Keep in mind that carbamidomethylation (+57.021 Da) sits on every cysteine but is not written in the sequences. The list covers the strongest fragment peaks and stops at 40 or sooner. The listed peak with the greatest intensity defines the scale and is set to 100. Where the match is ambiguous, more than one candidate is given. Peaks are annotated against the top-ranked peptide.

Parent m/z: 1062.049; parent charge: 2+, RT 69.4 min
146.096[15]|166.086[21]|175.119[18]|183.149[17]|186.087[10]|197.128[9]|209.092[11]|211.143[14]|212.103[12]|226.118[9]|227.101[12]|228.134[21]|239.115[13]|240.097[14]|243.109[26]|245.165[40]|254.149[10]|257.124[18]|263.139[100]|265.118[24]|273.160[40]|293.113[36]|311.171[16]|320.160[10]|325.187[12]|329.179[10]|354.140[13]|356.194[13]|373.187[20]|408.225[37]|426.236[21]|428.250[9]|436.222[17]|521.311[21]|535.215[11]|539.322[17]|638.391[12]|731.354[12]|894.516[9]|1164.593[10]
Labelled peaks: 166.086 = y1 +F, 263.139 = y2 +P, 293.113 = b2 +YE, 535.215 = b5 +GGQ, 373.187 = y3-H2O, 265.118 = a2, 228.134 = int LGG, 243.109 = int GGQ, 254.149 = int GVP, 320.160 = int YGV, 325.187 = int PLGG, 329.179 = int LGGT, 356.194 = int VQQ, 426.236 = int PLGGT, 539.322 = int PLGGTI
Candidate: YEGGQIYGVPLGGTIVQQPF [weak]; SLQVKKCMLLGTEAHHDR [very weak]

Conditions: Digested with trypsin. MS2 fragmentation method: HCD.